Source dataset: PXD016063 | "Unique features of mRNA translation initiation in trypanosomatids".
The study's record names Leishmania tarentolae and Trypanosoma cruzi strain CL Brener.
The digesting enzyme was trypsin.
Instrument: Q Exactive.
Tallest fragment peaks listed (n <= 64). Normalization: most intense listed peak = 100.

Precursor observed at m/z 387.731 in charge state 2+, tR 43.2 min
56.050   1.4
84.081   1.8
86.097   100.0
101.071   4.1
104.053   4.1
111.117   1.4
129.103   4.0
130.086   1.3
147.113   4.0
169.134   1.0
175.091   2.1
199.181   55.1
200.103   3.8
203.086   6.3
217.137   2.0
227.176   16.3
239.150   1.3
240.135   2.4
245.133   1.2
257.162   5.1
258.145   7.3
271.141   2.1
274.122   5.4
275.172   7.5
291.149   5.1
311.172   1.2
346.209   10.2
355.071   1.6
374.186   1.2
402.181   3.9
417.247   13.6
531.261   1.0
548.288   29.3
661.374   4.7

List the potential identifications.
LLMAAQK
Reliability: confident

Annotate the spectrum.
[(84.081, "imm. K-NH3"), (86.097, "imm. L/I"), (101.071, "imm. Q"), (104.053, "imm. M"), (129.103, "y_1-H2O"), (130.086, "y_1-NH3"), (147.113, "y_1"), (175.091, "MA-CO internal"), (199.181, "a_2"), (200.103, "AQ internal"), (203.086, "MA internal"), (217.137, "LM-CO internal"), (227.176, "b_2"), (245.133, "LM internal"), (257.162, "y_2-H2O"), (258.145, "y_2-NH3"), (271.141, "AAQ internal"), (274.122, "MAA internal"), (275.172, "y_2"), (346.209, "y_3"), (402.181, "MAAQ internal"), (417.247, "y_4"), (531.261, "y_5-NH3"), (548.288, "y_5"), (661.374, "y_6")]